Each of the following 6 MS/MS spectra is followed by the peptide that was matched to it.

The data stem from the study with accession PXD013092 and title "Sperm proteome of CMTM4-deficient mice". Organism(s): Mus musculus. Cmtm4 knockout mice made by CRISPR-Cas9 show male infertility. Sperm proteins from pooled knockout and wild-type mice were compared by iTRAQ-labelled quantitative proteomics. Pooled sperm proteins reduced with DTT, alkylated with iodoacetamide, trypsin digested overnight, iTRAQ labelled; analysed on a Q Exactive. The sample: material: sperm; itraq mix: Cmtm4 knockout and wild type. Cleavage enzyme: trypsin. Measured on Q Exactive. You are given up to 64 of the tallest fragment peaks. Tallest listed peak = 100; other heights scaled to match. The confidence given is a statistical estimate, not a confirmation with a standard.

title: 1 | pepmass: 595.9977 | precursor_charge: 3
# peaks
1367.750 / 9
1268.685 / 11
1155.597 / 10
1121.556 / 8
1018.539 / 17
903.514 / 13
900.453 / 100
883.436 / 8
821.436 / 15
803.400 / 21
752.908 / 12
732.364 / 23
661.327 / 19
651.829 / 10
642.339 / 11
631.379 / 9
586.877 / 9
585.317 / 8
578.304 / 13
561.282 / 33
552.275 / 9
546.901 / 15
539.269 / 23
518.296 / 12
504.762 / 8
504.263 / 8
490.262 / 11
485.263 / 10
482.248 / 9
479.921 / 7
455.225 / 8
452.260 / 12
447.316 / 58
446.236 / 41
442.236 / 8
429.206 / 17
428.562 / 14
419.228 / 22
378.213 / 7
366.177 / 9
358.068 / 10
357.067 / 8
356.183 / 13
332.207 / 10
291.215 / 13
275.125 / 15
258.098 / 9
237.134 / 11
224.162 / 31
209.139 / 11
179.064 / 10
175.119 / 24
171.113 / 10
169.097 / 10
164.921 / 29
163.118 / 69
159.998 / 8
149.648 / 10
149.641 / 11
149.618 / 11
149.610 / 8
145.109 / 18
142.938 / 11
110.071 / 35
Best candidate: [+144.1021]-HHVLHDQNVDK[+144.1021]R (confidence 99%)
Labelled peaks: y1 (175.119) | y2 (447.316) | y2^2 (224.162) | y6 (903.514) | y6^2 (452.260) | y7 (1018.539) | y8 (1155.597) | y8^2 (578.304) | y9 (1268.685) | y10 (1367.750) | y11^2 (752.908) | b2 (419.228) | b3 (518.296) | b4 (631.379) | b6^2 (442.236) | b10-H2O^2 (661.327) | int. LHD (366.177) | immonium H (110.071) | intact tag (145.109)

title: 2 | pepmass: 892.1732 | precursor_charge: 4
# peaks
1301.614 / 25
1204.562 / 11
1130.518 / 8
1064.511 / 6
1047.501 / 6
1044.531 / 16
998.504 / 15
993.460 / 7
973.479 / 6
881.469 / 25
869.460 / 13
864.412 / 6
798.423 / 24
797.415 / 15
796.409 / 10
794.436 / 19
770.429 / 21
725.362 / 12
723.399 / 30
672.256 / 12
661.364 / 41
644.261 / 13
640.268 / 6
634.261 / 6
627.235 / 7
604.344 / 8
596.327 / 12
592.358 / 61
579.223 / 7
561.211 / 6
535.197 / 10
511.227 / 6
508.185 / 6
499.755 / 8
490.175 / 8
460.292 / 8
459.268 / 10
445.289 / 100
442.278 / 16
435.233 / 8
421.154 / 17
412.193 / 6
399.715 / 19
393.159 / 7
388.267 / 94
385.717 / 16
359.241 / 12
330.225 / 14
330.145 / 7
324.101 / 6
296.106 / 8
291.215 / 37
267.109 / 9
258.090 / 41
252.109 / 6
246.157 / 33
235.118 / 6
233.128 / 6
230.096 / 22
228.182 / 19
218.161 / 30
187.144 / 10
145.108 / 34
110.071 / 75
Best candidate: [+144.1021]-TLTSGGHAEHEGK[+144.1021]PYC[+57.0215]NHPC[+57.0215]YSAMFGPK[+144.1021] (confidence 99%)
Labelled peaks: y1 (291.215) | y2 (388.267) | y3 (445.289) | y4 (592.358) | y5 (723.399) | y6 (794.436) | y7 (881.469) | y8 (1044.531) | y9 (1204.562) | y10 (1301.614) | b1 (246.157) | b2 (359.241) | b3 (460.292) | b5 (604.344) | b6 (661.364) | b7 (798.423) | b7^2 (399.715) | b8 (869.460) | b8^2 (435.233) | b9 (998.504) | b9^2 (499.755) | b13^2 (797.415) | b17^2 (1064.511) | b3-H2O (442.278) | a1 (218.161) | a7 (770.429) | int. PC[+57.0215]-CO (230.096) | int. HP (235.118) | int. NH (252.109) | int. PC[+57.0215] (258.090) | int. EH (267.109) | int. YC[+57.0215]-CO (296.106) | int. YC[+57.0215] (324.101) | int. GK[+144.1021] (330.225) | int. PYC[+57.0215] (421.154) | int. EGK[+144.1021] (459.268) | int. PC[+57.0215]YS (508.185) | int. PYC[+57.0215]N (535.197) | int. PC[+57.0215]YSA (579.223) | int. HEGK[+144.1021] (596.327) | int. PYC[+57.0215]NH (672.256) | immonium H (110.071) | intact tag (145.108)

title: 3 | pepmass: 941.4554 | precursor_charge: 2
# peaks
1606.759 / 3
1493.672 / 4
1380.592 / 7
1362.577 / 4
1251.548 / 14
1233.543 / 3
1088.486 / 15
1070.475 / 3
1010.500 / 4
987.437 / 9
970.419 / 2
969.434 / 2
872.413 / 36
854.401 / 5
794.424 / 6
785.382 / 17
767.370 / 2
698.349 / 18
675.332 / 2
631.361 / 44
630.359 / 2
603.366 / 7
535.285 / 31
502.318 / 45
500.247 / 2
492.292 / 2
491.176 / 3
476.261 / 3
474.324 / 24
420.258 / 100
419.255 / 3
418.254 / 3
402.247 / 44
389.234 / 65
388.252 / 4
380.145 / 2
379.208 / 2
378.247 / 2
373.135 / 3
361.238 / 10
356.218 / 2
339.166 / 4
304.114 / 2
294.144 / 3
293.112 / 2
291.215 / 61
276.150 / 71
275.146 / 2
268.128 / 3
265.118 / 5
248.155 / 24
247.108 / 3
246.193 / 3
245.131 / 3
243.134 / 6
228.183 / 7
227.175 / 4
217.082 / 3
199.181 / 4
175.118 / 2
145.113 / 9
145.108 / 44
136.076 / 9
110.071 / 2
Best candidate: [+144.1021]-MLLEYTDSSYDEK[+144.1021] (confidence 99%)
Labelled peaks: y1 (291.215) | y2 (420.258) | y3 (535.285) | y4 (698.349) | y5 (785.382) | y6 (872.413) | y7 (987.437) | y8 (1088.486) | y9 (1251.548) | y10 (1380.592) | y11 (1493.672) | y12 (1606.759) | b1 (276.150) | b2 (389.234) | b3 (502.318) | b4 (631.361) | b5 (794.424) | b7 (1010.500) | y2-H2O (402.247) | y5-H2O (767.370) | y6-H2O (854.401) | y7-H2O (969.434) | y7-NH3 (970.419) | y8-H2O (1070.475) | y9-H2O (1233.543) | y10-H2O (1362.577) | a1 (248.155) | a2 (361.238) | a3 (474.324) | a4 (603.366) | int. LL-CO (199.181) | int. TD (217.082) | int. LL (227.175) | int. LE (243.134) | int. YT-H2O (247.108) | int. YT (265.118) | int. EY (293.112) | int. TDS (304.114) | int. LLE (356.218) | int. YTD (380.145) | immonium Y (136.076) | intact tag (145.108)

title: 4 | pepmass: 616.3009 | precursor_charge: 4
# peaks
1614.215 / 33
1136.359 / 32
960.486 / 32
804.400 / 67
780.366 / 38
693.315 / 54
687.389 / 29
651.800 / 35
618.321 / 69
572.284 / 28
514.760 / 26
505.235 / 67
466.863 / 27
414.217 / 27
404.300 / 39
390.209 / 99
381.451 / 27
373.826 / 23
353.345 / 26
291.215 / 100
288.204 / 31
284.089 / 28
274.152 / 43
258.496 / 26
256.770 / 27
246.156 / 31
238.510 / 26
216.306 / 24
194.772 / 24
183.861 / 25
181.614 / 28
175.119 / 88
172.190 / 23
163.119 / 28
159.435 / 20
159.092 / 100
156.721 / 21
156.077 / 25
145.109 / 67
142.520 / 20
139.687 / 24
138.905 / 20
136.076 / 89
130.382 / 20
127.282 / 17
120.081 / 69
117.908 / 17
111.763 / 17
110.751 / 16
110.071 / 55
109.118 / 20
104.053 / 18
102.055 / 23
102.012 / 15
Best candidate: [+144.1021]-VASEQSSHATC[+57.0215]TVGVWIDAGSR (confidence 90%)
Labelled peaks: y1 (175.119) | y4 (390.209) | y5 (505.235) | y6 (618.321) | y7 (804.400) | y9 (960.486) | b11^2 (651.800) | b14^2 (780.366) | b12-H2O^2 (693.315) | immonium E (102.055) | immonium H (110.071) | immonium W (159.092) | intact tag (145.109)

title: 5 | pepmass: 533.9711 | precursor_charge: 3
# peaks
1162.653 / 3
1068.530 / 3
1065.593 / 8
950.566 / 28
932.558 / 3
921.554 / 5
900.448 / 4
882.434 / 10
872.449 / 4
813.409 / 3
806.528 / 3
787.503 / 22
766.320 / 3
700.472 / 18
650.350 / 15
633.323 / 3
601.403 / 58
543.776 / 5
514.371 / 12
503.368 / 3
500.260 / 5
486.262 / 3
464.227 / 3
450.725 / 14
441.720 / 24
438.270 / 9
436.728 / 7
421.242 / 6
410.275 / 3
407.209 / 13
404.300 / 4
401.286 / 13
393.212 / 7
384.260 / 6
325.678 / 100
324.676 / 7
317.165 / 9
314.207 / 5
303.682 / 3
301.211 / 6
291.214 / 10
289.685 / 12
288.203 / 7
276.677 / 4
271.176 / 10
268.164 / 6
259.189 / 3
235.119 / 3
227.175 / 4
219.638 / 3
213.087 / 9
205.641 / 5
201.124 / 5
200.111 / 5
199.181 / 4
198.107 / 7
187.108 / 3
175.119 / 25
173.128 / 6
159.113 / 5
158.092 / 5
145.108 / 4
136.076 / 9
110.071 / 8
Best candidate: [+144.1021]-RHPDYSVSLLLR (confidence 99%)
Labelled peaks: y1 (175.119) | y2 (288.203) | y3 (401.286) | y4 (514.371) | y5 (601.403) | y6 (700.472) | y7 (787.503) | y8 (950.566) | y9 (1065.593) | y10 (1162.653) | b1 (301.211) | b2 (438.270) | b2^2 (219.638) | b3^2 (268.164) | b4 (650.350) | b4^2 (325.678) | b5 (813.409) | b5^2 (407.209) | b6 (900.448) | b6^2 (450.725) | b7^2 (500.260) | b8^2 (543.776) | y1-NH3 (158.092) | y2-NH3 (271.176) | y3-NH3 (384.260) | y8-H2O (932.558) | b2-NH3 (421.242) | b4-NH3 (633.323) | b4-NH3^2 (317.165) | b6-H2O (882.434) | b6-H2O^2 (441.720) | b8-H2O (1068.530) | a2 (410.275) | a6 (872.449) | int. SV-CO (159.113) | int. SL-CO (173.128) | int. SV (187.108) | int. LL-CO (199.181) | int. SL (201.124) | int. PD (213.087) | int. LL (227.175) | int. HP (235.119) | int. SLL (314.207) | immonium H (110.071) | immonium Y (136.076) | intact tag (145.108)

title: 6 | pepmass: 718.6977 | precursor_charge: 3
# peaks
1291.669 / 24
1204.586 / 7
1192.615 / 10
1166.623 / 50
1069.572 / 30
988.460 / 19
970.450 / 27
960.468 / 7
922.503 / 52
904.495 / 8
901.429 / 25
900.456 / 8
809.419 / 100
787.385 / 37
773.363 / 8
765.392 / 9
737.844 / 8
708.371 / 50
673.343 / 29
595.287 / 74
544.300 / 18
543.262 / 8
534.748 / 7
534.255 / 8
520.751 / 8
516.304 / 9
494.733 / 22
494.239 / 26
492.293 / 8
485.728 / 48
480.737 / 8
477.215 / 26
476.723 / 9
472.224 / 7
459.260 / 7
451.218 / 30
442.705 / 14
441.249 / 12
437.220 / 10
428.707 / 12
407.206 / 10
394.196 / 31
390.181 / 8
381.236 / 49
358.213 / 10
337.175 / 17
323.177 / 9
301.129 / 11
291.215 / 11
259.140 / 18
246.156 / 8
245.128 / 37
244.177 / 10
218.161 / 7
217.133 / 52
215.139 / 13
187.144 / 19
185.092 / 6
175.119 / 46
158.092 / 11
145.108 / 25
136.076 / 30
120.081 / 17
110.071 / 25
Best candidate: [+144.1021]-VHYENNSPFLTITSMTR (confidence 99%)
Labelled peaks: y1 (175.119) | y3 (407.206) | y4 (494.239) | y5 (595.287) | y6 (708.371) | y7 (809.419) | y8 (922.503) | y9 (1069.572) | y10 (1166.623) | b1 (244.177) | b2 (381.236) | b3 (544.300) | b4 (673.343) | b4^2 (337.175) | b5 (787.385) | b5^2 (394.196) | b6 (901.429) | b6^2 (451.218) | b7 (988.460) | b7^2 (494.733) | b8^2 (543.262) | y1-NH3 (158.092) | y2-NH3 (259.140) | y3-NH3 (390.181) | y4-NH3 (477.215) | y8-H2O (904.495) | b6-NH3^2 (442.705) | b7-H2O (970.450) | b7-H2O^2 (485.728) | b8-H2O^2 (534.255) | b8-NH3^2 (534.748) | a3 (516.304) | a7 (960.468) | int. SP (185.092) | int. LT-CO (187.144) | int. LT (215.139) | int. PF-CO (217.133) | int. PF (245.128) | int. HY (301.129) | int. PFL (358.213) | int. PFLT (459.260) | immonium H (110.071) | immonium F (120.081) | immonium Y (136.076) | intact tag (145.108)